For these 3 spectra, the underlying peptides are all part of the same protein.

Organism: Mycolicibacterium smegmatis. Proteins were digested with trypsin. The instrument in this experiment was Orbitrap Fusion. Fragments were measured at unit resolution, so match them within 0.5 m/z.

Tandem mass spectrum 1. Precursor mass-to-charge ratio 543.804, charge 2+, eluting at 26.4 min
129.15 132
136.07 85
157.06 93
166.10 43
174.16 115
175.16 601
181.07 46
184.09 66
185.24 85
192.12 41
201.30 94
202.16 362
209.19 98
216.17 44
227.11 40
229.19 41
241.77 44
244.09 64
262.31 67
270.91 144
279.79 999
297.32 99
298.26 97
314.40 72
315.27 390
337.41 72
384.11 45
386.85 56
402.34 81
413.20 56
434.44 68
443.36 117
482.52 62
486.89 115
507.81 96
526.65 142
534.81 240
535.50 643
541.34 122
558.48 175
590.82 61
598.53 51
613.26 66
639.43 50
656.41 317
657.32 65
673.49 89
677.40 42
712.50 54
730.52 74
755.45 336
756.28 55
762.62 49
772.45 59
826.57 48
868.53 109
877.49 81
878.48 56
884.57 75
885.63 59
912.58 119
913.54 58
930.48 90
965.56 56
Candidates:
1. NSLVDQVRR: 99%
Fragment matches: a(2) = 174.16; y(1) = 175.16; b(2)-H2O = 184.09; b(2)-NH3 = 185.24; b(2) = 202.16; y(4)++ = 279.79; b(3)-H2O = 297.32; b(3) = 315.27; y(5)++ = 337.41; y(6)++ = 386.85; y(7)++ = 443.36; y(8)++ = 486.89; precursor-H2O++ = 534.81; y(4)-NH3 = 541.34; y(4) = 558.48; b(6)-H2O = 639.43; y(5)-NH3 = 656.41; y(5) = 673.49; y(6)-NH3 = 755.45; y(6)-NH3 isotope = 756.28; y(6) = 772.45; y(7)-NH3 = 868.53; a(8) = 884.57; b(8) = 912.58; b(8) isotope = 913.54

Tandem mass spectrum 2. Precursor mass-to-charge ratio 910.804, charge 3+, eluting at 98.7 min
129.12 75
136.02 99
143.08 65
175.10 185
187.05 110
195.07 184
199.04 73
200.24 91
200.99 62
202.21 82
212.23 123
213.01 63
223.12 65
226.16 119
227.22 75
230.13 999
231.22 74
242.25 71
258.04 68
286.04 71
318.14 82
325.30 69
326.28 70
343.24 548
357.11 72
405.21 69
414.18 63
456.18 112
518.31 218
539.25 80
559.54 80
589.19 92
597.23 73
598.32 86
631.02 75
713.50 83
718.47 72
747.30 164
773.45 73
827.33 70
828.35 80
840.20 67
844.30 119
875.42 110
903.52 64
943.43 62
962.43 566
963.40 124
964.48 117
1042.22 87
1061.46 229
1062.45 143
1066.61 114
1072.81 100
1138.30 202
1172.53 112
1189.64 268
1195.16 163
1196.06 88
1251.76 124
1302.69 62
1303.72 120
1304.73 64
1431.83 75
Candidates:
1. TQLLMDAVADKLEIQVSQNDLTER: 99%
Fragment matches: y(1) = 175.10; a(2) = 202.21; b(2) = 230.13; b(3)-H2O = 325.30; b(3) = 343.24; y(3) = 405.21; b(4) = 456.18; y(4) = 518.31; y(6) = 747.30; b(7) = 773.45; y(7) = 875.42; b(9) = 943.43; y(8) = 962.43; y(8) isotope = 963.40; y(9) = 1061.46; y(9) isotope = 1062.45; y(19)++ = 1072.81; y(20)++ = 1138.30; y(10)-NH3 = 1172.53; y(10) = 1189.64; y(11) = 1302.69; y(12) = 1431.83

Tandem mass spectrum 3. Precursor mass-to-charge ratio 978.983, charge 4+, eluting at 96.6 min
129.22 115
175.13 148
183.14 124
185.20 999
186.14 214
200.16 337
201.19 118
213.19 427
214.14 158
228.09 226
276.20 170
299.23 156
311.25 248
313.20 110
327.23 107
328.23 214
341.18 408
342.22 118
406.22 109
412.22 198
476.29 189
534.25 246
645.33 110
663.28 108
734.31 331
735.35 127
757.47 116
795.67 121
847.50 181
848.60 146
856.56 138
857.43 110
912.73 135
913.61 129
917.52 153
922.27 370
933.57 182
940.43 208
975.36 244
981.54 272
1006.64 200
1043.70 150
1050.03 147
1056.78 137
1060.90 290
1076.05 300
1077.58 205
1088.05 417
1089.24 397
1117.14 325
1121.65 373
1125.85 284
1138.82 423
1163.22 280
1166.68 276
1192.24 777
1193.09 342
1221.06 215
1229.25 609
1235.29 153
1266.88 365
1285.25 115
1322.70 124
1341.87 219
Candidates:
1. IVQAQIDEVVHNAIHGLDHDEEKFAEQLAEQGSSR: 99%
Fragment matches: y(1) = 175.13; a(2) = 185.20; b(2) = 213.19; a(3) = 313.20; b(3) = 341.18; y(4) = 406.22; b(4) = 412.22; y(5) = 534.25; y(6) = 663.28; y(7) = 734.31; y(7) isotope = 735.35; y(8) = 847.50; y(23)+++ = 856.56; y(25)+++ = 940.43; y(9) = 975.36; b(10)-H2O = 1077.58; y(21)++ = 1192.24; y(12) = 1322.70

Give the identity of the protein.
Trigger factor (tig, A0R199).

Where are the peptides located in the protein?
NSLVDQVRR (264-272), IVQAQIDEVVHNAIHGLDHDEEKFAEQLAEQGSSR (302-336), TQLLMDAVADKLEIQVSQNDLTER (353-376).

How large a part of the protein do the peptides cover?
Covered: 68 of 469 residues = 14%.